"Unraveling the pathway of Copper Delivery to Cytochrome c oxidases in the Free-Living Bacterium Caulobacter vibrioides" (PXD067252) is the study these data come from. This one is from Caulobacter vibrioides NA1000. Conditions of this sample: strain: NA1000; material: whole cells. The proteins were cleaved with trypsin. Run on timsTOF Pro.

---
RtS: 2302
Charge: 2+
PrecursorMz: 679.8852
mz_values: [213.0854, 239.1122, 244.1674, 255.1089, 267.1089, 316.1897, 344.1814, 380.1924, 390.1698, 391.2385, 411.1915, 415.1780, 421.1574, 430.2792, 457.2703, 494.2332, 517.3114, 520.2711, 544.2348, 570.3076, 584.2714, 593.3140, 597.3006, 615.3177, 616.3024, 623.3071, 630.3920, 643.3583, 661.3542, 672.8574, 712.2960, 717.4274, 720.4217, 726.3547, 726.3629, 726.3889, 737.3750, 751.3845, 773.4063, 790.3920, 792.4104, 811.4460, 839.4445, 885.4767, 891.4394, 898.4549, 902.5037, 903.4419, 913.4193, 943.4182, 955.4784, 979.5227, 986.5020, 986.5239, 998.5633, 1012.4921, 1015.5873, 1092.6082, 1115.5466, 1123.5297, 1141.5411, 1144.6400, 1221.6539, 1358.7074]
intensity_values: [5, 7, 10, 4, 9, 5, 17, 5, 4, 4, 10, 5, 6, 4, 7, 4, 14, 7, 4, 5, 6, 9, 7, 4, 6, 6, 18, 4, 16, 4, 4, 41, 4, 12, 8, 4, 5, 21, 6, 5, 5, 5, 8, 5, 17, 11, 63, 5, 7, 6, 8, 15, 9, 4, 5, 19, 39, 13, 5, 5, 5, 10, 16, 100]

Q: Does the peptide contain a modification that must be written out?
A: No, none to report.

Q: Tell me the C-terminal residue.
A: R, arginine.

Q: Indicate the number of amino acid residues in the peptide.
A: Peptide length = 13 residues.

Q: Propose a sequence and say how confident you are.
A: {"LTELGQSLSALAR": "very high"}

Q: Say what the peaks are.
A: a3 = 316.1897; b3 = 344.1814; y4 = 430.2792; b4 = 457.2703; y5 = 517.3114; y6 = 630.3920; y7 = 717.4274; y9-NH3 = 885.4767; y9 = 902.5037; y10-NH3 = 998.5633; y10 = 1015.5873; y11 = 1144.6400
Another precursor seems to contribute: HEIAFQLFEPK (2+, m/z 679.86): y2 = 244.1674; b2 = 267.1089; b3 = 380.1924; b6 = 726.3629; b7 = 839.4445; y8 = 979.5227; y9 = 1092.6082; y10 = 1221.6539